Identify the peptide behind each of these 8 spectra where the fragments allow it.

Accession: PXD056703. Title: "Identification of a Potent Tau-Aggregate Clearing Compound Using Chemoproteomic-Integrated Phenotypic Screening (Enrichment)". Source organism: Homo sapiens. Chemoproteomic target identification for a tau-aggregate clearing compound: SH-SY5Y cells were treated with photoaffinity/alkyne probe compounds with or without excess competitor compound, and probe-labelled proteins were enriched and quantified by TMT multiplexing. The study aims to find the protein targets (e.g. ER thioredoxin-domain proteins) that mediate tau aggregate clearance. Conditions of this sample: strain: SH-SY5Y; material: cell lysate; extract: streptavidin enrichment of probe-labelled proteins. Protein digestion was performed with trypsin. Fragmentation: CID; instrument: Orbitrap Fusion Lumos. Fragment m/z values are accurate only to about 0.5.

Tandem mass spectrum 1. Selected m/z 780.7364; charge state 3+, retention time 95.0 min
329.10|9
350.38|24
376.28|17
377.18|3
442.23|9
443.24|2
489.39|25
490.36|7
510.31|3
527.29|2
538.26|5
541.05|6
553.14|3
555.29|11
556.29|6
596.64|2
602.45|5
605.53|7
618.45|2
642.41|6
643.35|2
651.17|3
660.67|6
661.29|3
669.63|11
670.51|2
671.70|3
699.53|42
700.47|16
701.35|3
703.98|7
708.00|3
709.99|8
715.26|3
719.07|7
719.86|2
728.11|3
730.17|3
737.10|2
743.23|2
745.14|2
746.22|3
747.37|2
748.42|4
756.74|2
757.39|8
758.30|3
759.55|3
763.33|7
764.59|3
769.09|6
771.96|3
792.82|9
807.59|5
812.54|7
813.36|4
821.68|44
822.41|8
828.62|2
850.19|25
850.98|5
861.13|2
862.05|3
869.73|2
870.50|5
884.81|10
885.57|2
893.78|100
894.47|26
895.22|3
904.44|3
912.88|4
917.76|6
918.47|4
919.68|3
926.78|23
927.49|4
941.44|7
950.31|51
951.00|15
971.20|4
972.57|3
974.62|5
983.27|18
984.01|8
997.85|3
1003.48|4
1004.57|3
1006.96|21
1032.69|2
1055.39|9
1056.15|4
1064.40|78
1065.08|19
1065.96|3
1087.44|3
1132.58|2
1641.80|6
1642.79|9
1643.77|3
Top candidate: NVDLLSDM(+15.99)VQEHDEPILK(+229.16)
How sure: 0.99
Chemical formula: C98[13C]4H167N24[15N]O35S
Share of listed intensity explained: 67%
Protein's organism: Homo sapiens
Interpreted peaks: 376.28 = y1; 489.39 = y2; 602.45 = y3; 699.53 = y4; 350.38 = y4++; 828.62 = y5; 669.63 = y9++; 719.07 = y10++; 792.82 = y11++; 850.19 = y12++; 893.78 = y13++; 950.31 = y14++; 1006.96 = y15++; 1064.40 = y16++; 329.10 = b3; 442.23 = b4; 555.29 = b5; 642.41 = b6; 757.39 = b7; 904.44 = b8; 1003.48 = b9; 1641.80 = b14; 821.68 = b14++; 926.78 = b16++; 983.27 = b17++; 538.26 = b5-NH3; 709.99 = y16+++ or y10-H2O++; 1055.39 = y16-H2O++ or y16-NH3++; 377.18 = y1 13C; 443.24 = b4 13C; 490.36 = y2 13C; 643.35 = b6 13C; 700.47 = y4 13C; 758.30 = b7 13C; 1004.57 = b9 13C

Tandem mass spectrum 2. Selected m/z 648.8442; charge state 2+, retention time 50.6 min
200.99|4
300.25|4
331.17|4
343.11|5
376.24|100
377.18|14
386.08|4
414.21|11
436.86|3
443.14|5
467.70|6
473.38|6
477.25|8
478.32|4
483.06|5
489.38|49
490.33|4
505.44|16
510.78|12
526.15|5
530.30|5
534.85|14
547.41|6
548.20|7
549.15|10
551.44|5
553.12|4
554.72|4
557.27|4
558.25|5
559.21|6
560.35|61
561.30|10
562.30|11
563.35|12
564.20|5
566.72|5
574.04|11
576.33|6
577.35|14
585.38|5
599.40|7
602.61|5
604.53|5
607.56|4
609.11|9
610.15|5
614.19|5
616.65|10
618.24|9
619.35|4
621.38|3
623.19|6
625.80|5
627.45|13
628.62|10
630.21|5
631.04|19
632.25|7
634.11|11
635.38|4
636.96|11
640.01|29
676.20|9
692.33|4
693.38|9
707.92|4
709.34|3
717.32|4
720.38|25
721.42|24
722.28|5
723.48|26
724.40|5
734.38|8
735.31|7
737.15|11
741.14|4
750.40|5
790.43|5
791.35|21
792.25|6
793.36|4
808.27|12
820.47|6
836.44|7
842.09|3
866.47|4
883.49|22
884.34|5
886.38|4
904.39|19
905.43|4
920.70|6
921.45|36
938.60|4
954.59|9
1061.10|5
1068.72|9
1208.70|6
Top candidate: VENAC(+57.02)YALK(+229.16)
How sure: 0.99
Chemical formula: C54[13C]4H94N13[15N]O17S
Share of listed intensity explained: 47%
Protein's organism: Homo sapiens
Interpreted peaks: 376.24 = y1; 489.38 = y2; 560.35 = y3; 723.48 = y4; 883.49 = y5; 954.59 = y6; 534.85 = y7++; 343.11 = b3; 414.21 = b4; 737.15 = b6; 808.27 = b7; 921.45 = b8; 866.47 = y5-NH3; 557.27 = b5-NH3; 791.35 = b7-NH3; 904.39 = b8-NH3; 640.01 = precursor-H2O++; 377.18 = y1 13C; 490.33 = y2 13C; 561.30 = y3 13C; 724.40 = y4 13C; 792.25 = b7-NH3 13C; 884.34 = y5 13C; 905.43 = b8-NH3 13C

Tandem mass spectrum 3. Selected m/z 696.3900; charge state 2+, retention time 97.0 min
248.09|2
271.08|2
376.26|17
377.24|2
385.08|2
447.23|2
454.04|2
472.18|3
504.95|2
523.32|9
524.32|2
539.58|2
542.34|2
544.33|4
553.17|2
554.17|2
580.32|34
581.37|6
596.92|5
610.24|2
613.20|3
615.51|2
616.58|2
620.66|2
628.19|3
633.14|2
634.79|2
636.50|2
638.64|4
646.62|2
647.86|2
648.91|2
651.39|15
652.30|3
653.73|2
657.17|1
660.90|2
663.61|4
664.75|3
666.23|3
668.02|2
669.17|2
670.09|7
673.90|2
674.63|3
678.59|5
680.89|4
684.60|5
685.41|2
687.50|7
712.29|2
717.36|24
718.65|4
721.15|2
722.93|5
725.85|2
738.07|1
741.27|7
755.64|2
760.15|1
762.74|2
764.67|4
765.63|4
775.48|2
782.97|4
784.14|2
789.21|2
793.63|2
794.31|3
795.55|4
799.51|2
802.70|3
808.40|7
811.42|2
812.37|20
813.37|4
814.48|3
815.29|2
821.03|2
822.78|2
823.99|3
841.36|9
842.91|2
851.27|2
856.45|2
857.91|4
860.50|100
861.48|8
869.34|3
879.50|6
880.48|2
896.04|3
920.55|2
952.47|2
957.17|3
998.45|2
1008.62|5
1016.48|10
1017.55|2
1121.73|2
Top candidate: AQALEDLAGFK(+229.16)
How sure: 0.50
Could also be: AQAIEDLAGFK(+229.16) - 0.50
The sequence fits with Ile and with Leu.
Interpreted peaks (best match): 376.26 = y1; 523.32 = y2; 580.32 = y3; 651.39 = y4; 879.50 = y6; 1008.62 = y7; 660.90 = y10++; 271.08 = b3; 628.19 = b6; 741.27 = b7; 812.37 = b8; 869.34 = b9; 1016.48 = b10; 794.31 = b8-H2O; 841.36 = a9; 377.24 = y1 13C; 524.32 = y2 13C; 581.37 = y3 13C; 652.30 = y4 13C; 813.37 = b8 13C; 880.48 = y6 13C; 1017.55 = b10 13C

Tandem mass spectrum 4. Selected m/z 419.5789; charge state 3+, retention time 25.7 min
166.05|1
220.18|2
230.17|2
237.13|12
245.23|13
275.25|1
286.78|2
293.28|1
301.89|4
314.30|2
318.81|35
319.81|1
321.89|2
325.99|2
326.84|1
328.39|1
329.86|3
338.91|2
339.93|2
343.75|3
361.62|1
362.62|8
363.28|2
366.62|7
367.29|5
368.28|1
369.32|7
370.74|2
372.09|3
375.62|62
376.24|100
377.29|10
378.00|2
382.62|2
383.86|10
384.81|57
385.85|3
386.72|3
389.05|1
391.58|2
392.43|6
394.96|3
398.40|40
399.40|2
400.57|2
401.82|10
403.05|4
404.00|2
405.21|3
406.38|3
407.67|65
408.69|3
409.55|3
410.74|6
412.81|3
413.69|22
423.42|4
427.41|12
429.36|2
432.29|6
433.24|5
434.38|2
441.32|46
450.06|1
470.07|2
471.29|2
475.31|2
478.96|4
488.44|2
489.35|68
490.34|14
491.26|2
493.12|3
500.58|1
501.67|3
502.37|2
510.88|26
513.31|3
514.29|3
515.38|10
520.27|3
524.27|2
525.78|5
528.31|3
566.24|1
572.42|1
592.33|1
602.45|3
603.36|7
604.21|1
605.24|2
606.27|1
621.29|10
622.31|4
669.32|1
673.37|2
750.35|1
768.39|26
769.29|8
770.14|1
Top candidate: VHPVSTM(+15.99)IK(+229.16)
How sure: 0.99
Chemical formula: C53[13C]4H98N13[15N]O15S
Share of listed intensity explained: 62%
Protein's organism: Homo sapiens
Interpreted peaks: 376.24 = y1; 489.35 = y2; 245.23 = y2++; 318.81 = y3++; 369.32 = y4++; 412.81 = y5++; 510.88 = y7++; 237.13 = b2; 520.27 = b5; 621.29 = b6; 768.39 = b7; 384.81 = b7++; 441.32 = b8++; 603.36 = b6-H2O; 375.62 = b7-H2O++; 413.69 = precursor-H2O+++; 377.29 = y1 13C; 490.34 = y2 13C; 604.21 = b6-H2O 13C; 622.31 = b6 13C; 769.29 = b7 13C

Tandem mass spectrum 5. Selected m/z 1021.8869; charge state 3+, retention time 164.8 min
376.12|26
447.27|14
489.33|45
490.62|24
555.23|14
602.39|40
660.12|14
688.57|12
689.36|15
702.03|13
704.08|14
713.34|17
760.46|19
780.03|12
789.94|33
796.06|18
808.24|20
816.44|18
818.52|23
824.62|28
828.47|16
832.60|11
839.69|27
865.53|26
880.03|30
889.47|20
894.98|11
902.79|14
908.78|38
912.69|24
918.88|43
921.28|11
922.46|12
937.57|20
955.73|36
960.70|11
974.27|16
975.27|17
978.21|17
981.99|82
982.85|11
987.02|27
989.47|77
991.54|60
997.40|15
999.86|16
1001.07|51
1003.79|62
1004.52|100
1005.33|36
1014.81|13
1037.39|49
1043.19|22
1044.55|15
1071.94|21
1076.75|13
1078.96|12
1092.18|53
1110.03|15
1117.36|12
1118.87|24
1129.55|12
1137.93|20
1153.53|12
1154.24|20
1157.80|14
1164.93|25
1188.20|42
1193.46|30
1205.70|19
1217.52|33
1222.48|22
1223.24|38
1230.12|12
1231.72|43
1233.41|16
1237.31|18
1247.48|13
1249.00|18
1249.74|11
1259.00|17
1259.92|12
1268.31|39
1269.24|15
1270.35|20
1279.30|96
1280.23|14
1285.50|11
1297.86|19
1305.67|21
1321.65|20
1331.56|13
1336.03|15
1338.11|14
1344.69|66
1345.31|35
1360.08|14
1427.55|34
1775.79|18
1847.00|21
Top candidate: TVTQVPSDPDPPAPLAEGAFLAEASLLK(+229.16)
How sure: 0.90
Chemical formula: C136[13C]4H224N31[15N]O44
Share of listed intensity explained: 24%
Protein's organism: Homo sapiens
Interpreted peaks: 376.12 = y1; 489.33 = y2; 602.39 = y3; 689.36 = y4; 760.46 = y5; 889.47 = y6; 960.70 = y7; 880.03 = y15++; 1118.87 = y20++; 1268.31 = y23++; 713.34 = b7; 828.47 = b8; 1305.67 = b13; 702.03 = b14++; 922.46 = b19++; 1188.20 = b24++; 1231.72 = b25++; 1344.69 = b27++; 987.02 = b20-H2O++; 1279.30 = b26-H2O++

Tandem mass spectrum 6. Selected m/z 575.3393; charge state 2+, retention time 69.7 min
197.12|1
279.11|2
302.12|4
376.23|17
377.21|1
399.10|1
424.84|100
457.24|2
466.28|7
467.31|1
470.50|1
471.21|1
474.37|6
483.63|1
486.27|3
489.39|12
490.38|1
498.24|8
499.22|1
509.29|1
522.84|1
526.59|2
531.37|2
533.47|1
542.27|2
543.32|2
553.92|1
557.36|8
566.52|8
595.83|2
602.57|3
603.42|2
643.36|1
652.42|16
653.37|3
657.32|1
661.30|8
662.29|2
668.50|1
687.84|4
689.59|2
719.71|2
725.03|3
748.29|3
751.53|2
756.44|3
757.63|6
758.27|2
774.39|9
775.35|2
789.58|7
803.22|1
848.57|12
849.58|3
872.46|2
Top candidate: SDVPVYLK(+229.16)
How sure: 0.99
Chemical formula: C51[13C]4H89N10[15N]O15
Share of listed intensity explained: 72%
Protein's organism: Homo sapiens
Interpreted peaks: 376.23 = y1; 489.39 = y2; 652.42 = y3; 848.57 = y5; 424.84 = y5++; 474.37 = y6++; 302.12 = b3; 498.24 = b5; 661.30 = b6; 774.39 = b7; 756.44 = b7-H2O; 566.52 = precursor-H2O++; 377.21 = y1 13C; 490.38 = y2 13C; 499.22 = b5 13C; 653.37 = y3 13C; 662.29 = b6 13C; 775.35 = b7 13C; 849.58 = y5 13C

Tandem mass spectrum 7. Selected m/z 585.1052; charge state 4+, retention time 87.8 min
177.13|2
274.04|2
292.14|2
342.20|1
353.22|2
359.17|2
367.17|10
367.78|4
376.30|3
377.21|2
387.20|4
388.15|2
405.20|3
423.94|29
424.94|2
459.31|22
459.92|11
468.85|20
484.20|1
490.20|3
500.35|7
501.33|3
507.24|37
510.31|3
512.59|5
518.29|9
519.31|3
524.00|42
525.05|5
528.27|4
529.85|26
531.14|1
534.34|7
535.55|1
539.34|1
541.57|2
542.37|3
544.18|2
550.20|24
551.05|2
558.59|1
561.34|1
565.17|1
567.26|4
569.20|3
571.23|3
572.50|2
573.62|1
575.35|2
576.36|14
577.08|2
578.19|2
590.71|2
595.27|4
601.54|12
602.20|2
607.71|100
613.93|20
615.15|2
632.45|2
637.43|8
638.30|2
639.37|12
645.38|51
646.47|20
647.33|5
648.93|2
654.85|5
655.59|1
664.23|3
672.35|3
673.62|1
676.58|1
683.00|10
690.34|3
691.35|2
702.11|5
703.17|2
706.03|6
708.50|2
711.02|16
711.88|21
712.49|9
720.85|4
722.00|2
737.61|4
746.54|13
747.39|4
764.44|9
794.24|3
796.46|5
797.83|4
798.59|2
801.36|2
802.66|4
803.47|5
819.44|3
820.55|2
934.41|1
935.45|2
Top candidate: GFSLLATEDK(+229.16)EALK(+229.16)K(+229.16)
How sure: 0.99
Chemical formula: C98[13C]12H184N21[15N]3O30
Share of listed intensity explained: 52%
Protein's organism: Homo sapiens
Interpreted peaks: 376.30 = y1; 367.17 = y2++; 423.94 = y3++; 524.00 = y5++; 507.24 = y7+++; 550.20 = y8+++; 607.71 = y10+++; 645.38 = y11+++; 683.00 = y12+++; 711.88 = y13+++; 405.20 = b4; 518.29 = b5; 690.34 = b7; 819.44 = b8; 711.02 = b11++; 746.54 = b12++; 387.20 = b4-H2O; 637.43 = b10-H2O++; 388.15 = b4-H2O 13C; 519.31 = b5 13C; 820.55 = b8 13C

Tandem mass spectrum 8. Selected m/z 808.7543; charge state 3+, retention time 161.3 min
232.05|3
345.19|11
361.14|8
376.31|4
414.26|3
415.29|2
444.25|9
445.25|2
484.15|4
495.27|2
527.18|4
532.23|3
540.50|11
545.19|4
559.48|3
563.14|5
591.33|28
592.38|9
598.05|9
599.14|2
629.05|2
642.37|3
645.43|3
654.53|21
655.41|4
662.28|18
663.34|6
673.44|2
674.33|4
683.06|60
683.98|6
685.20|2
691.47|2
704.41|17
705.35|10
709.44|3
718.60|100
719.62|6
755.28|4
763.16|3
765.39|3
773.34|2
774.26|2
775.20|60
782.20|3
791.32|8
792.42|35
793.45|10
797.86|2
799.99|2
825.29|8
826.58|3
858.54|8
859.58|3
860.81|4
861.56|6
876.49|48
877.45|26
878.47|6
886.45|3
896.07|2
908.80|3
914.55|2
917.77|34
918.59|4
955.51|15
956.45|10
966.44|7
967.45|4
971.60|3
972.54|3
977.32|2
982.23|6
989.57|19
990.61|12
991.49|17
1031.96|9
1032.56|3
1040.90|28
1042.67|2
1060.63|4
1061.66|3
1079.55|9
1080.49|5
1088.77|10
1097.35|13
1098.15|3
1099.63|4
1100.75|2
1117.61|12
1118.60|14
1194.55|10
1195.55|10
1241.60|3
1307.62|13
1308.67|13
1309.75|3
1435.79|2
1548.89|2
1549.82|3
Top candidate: (+229.16)-EEADEYIDIGALN(+0.98)GIFVLGR
How sure: 0.90
Chemical formula: C106[13C]4H171N24[15N]O36
Share of listed intensity explained: 66%
Protein's organism: Homo sapiens
Interpreted peaks: 232.05 = y2; 345.19 = y3; 444.25 = y4; 591.33 = y5; 704.41 = y6; 876.49 = y8; 989.57 = y9; 495.27 = y9++; 1060.63 = y10; 1117.61 = y11; 559.48 = y11++; 674.33 = b4; 966.44 = b6; 1079.55 = b7; 1194.55 = b8; 1307.62 = b9; 654.53 = b9++; 683.06 = b10++; 1435.79 = b11; 718.60 = b11++; 1548.89 = b12; 775.20 = b12++; 917.77 = b15++; 1040.90 = b17++; 1097.35 = b18++; 858.54 = y8-H2O; 971.60 = y9-H2O; 972.54 = y9-NH3; 1031.96 = b17-H2O++ or b17-NH3++; 445.25 = y4 13C; 592.38 = y5 13C; 705.35 = y6 13C; 859.58 = y8-H2O 13C; 877.45 = y8 13C; 967.45 = b6 13C; 990.61 = y9 13C; 1061.66 = y10 13C; 1080.49 = b7 13C; 1195.55 = b8 13C; 1308.67 = b9 13C